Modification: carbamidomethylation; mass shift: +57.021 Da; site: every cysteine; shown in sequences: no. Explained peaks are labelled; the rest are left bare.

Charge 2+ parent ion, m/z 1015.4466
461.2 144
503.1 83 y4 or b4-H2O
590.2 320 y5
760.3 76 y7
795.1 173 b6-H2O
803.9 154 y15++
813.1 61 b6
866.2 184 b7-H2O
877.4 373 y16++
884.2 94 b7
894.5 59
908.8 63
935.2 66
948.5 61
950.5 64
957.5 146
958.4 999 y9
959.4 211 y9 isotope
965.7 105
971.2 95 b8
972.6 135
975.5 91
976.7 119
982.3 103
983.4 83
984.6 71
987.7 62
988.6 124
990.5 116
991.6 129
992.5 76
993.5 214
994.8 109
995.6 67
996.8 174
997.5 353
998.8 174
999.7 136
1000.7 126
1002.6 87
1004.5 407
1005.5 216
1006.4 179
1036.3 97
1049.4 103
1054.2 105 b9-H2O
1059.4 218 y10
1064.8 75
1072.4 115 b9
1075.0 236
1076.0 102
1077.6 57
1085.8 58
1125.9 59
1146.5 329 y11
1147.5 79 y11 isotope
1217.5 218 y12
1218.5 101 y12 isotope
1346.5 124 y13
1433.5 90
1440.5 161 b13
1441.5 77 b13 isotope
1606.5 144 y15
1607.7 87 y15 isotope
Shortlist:
* EM[+15.9949]FPYEASTPTGISASCR[+10.0083] (99%)
Modified residues: oxidation on M2 and a heavy SILAC label on R18
Monoisotopic mass: 2028.8796 Da
Error: -0.5 ppm
Backbone bonds with an ion: 9 of 17
Protein's organism: Homo sapiens
Stretches of unproven order: E1-M2, P4-Y5, P10-T11, G12-I13, S14-R18

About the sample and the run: The sample was obtained from Homo sapiens. Conditions of this sample: strain: HEK293; material: cells; genotype: stable BZW2 expression; extract: anti-FLAG immunoprecipitation. Protease for the digest: trypsin. MS instrument: Orbitrap Fusion | fragmentation: CID. Fragment masses are of low resolution, good to about 0.5 m/z.